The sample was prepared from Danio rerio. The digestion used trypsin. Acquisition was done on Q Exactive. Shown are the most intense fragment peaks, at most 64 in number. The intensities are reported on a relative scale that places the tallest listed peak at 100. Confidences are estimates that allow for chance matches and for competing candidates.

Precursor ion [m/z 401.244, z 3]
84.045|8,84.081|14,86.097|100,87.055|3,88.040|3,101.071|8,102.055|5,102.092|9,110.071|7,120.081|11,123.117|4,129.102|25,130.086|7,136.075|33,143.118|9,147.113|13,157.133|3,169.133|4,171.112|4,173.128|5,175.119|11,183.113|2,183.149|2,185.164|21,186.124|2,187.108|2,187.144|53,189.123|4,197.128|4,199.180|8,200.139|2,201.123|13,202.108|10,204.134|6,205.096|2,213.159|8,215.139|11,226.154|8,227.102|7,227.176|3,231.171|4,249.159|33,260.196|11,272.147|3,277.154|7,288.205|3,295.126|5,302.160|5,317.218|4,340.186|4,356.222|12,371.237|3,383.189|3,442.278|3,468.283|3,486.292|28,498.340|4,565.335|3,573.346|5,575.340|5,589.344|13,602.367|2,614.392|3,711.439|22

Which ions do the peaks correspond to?
147.113: y1; 260.196: y2; 486.292: y4; 614.392: y5; 711.439: y6; 356.222: y6^2+; 215.139: b2; 129.102: y1-H2O; 130.086: y1-NH3; 468.283: y4-H2O; 197.128: b2-H2O; 187.144: a2; 226.154: internal PK; 227.102: internal PE; 249.159: internal LY-CO; 277.154: internal LY; 340.186: internal PEI; 565.335: internal PKPEI; 84.045: imm E-H2O; 84.081: imm K-NH3; 86.097: imm L/I; 102.055: imm E; 136.075: imm Y

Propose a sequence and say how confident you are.
TLYIPKPEIK
Reliability: 0.99
Other contenders: none found

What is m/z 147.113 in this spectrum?
The identity of the m/z 147.113 peak is y1: the last residue (K), charge 1+.